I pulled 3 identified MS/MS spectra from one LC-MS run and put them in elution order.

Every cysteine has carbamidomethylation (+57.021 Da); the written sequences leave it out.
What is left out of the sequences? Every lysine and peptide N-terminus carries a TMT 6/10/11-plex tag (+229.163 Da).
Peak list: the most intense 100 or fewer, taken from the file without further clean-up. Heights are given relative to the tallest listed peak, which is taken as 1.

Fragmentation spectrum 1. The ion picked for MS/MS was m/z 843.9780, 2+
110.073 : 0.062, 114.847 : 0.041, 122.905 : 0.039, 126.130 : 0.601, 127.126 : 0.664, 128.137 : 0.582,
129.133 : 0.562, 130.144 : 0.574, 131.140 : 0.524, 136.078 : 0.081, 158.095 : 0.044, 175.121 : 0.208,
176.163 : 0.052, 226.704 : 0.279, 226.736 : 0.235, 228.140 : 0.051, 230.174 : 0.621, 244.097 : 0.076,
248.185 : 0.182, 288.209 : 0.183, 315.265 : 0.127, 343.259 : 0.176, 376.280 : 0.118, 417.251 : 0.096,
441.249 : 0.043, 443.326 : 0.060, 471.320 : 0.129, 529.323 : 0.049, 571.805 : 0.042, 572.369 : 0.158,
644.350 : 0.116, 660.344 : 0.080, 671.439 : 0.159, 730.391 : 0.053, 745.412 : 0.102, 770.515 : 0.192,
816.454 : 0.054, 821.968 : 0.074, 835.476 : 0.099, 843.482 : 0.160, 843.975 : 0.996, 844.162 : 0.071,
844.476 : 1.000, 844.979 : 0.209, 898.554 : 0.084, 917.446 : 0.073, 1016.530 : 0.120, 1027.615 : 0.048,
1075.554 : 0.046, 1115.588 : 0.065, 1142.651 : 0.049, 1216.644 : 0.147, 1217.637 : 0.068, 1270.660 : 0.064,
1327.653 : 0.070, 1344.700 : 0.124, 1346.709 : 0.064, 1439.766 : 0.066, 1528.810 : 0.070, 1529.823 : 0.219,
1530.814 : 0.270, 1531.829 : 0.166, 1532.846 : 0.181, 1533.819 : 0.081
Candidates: {"LQTVVQENEELR": "near certain, 99%"}
Mods: only the fixed ones | Calculated mass: 1685.9151 Da | Bonds covered: 10 of 11 | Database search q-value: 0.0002 | Order taken from the database: N8-E9
Ions assigned: reporter at 126.13 | reporter at 127.13 | reporter at 128.14 | reporter at 129.13 | reporter at 130.14 | reporter at 131.14 | y1-NH3 at 158.10 | y1 at 175.12 | int VQ at 228.14 | intact tag at 230.17 | int EN at 244.10 | y2 at 288.21 | a1 at 315.27 | b1 at 343.26 | y3 at 417.25 | a2 at 443.33 | b2 at 471.32 | b3 at 572.37 | y5 at 660.34 | b4 at 671.44 | b5 at 770.52 | precursor-NH3 2+ at 835.48 | precursor 2+ at 843.98 | precursor 2+ 13C at 844.48 | precursor 2+ 13C2 at 844.98 | b6 at 898.55 | y7 at 917.45 | y8 at 1016.53 | b7 at 1027.62 | y9 at 1115.59 | y10 at 1216.64 | y10 13C at 1217.64 | y11-NH3 at 1327.65 | y11 at 1344.70

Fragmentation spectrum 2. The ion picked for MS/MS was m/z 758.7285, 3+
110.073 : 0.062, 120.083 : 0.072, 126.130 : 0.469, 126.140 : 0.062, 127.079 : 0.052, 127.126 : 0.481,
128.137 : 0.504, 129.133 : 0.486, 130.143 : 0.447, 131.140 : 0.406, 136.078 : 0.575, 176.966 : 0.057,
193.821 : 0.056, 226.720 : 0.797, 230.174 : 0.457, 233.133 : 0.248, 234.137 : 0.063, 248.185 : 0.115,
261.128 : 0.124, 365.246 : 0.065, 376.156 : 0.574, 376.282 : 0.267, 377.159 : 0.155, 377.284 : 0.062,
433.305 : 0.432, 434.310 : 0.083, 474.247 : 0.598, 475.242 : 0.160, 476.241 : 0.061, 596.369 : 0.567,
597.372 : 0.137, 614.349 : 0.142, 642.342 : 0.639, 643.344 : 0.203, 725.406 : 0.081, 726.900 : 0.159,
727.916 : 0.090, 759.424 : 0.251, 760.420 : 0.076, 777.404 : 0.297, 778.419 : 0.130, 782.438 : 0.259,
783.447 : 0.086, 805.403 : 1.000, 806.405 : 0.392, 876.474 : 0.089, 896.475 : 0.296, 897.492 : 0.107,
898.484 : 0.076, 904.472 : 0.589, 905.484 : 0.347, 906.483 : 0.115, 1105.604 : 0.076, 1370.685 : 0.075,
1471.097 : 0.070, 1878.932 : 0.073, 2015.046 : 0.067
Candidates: {"EDPAYVPYDVNGEYGK": "near certain, 99%"}
Mods: only the fixed ones | Calculated mass: 2273.1258 Da | Bonds covered: 10 of 15 | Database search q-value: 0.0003 | Order taken from the database: E1-D2, P3-A4, P7-V10
Ions assigned: reporter at 126.13 | reporter at 127.13 | reporter at 128.14 | reporter at 129.13 | reporter at 130.14 | reporter at 131.14 | imm Y at 136.08 | intact tag at 230.17 | int PY-CO at 233.13 | int PY-CO 13C at 234.14 | int PY at 261.13 | int PYD at 376.16 | y1 at 376.28 | int PYD 13C at 377.16 | y1 13C at 377.28 | y2 at 433.31 | y2 13C at 434.31 | b2 at 474.25 | b2 13C at 475.24 | b2 13C2 at 476.24 | y3 at 596.37 | y3 13C at 597.37 | a4 at 614.35 | b4 at 642.34 | b4 13C at 643.34 | y4 at 725.41 | a5 at 777.40 | a5 13C at 778.42 | y5 at 782.44 | y5 13C at 783.45 | b5 at 805.40 | b5 13C at 806.41 | a6 at 876.47 | y6 at 896.48 | y6 13C at 897.49 | y6 13C2 at 898.48 | b6 at 904.47 | b6 13C at 905.48 | b6 13C2 at 906.48 | y10 at 1370.69

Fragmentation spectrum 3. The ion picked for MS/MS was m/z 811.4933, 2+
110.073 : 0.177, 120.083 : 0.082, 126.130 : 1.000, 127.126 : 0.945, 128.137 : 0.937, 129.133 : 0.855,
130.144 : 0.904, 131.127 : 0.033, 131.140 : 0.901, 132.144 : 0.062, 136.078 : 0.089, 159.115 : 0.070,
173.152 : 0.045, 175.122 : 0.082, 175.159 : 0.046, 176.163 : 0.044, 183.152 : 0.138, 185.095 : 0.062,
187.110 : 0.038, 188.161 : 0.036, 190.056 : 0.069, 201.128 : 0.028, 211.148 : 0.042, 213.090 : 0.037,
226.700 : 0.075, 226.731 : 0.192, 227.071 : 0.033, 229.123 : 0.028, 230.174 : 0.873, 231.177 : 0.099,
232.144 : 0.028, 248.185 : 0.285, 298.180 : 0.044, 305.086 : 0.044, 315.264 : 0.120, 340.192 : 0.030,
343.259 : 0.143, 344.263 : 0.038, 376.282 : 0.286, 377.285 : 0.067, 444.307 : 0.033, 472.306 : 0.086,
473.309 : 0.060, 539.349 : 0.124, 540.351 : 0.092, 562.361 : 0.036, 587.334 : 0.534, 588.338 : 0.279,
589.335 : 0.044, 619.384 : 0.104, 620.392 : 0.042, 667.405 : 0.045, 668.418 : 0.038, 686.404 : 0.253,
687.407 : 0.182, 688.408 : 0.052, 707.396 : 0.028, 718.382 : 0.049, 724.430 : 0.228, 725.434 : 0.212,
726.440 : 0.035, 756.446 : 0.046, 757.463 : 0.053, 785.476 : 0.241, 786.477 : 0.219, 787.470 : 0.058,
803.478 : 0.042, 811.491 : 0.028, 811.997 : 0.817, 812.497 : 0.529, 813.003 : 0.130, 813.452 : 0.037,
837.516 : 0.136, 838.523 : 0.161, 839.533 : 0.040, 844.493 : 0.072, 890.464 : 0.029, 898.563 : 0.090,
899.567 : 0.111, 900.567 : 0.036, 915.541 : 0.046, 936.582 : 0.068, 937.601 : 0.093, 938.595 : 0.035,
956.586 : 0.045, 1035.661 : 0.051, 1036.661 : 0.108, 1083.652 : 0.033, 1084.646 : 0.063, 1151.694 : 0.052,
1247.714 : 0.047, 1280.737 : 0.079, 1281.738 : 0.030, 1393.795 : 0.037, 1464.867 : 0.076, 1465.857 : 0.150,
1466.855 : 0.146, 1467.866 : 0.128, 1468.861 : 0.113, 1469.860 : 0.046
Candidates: {"LEDVVIGQYK": "near certain, 99%"}
Mods: only the fixed ones | Calculated mass: 1620.9493 Da | Bonds covered: 9 of 9 | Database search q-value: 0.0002 | Order taken from the database: none
Ions assigned: reporter at 126.13 | reporter at 127.13 | reporter at 128.14 | reporter at 129.13 | reporter at 130.14 | reporter at 131.14 | reporter 13C at 132.14 | imm Y at 136.08 | intact tag at 230.17 | intact tag 13C at 231.18 | a1 at 315.26 | b1 at 343.26 | b1 13C at 344.26 | y1 at 376.28 | y1 13C at 377.29 | a2 at 444.31 | b2 at 472.31 | y2 at 539.35 | y2 13C at 540.35 | b3 at 587.33 | b3 13C at 588.34 | b3 13C2 at 589.34 | y3 at 667.41 | y3 13C at 668.42 | b4 at 686.40 | b4 13C at 687.41 | b4 13C2 at 688.41 | y4-NH3 at 707.40 | y4 at 724.43 | y4 13C at 725.43 | y4 13C2 at 726.44 | b5 at 785.48 | b5 13C at 786.48 | b5 13C2 at 787.47 | precursor 2+ at 811.49 | y5 at 837.52 | b6 at 898.56 | y6 at 936.58 | y7 at 1035.66 | b8 at 1083.65

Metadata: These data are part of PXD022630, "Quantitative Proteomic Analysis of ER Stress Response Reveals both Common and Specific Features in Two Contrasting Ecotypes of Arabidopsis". The sample derives from Arabidopsis thaliana. Whole 9-day-old seedlings treated 12 h with 5 µg/mL tunicamycin or untreated; urea lysis, TCA precipitation, trypsin digestion, TMT labelling, high-pH reverse-phase fractionation, nanoLC-MS/MS on Q Exactive Plus. Conditions of this sample: material: whole seedlings. The sample was digested using trypsin. Fragmented by HCD.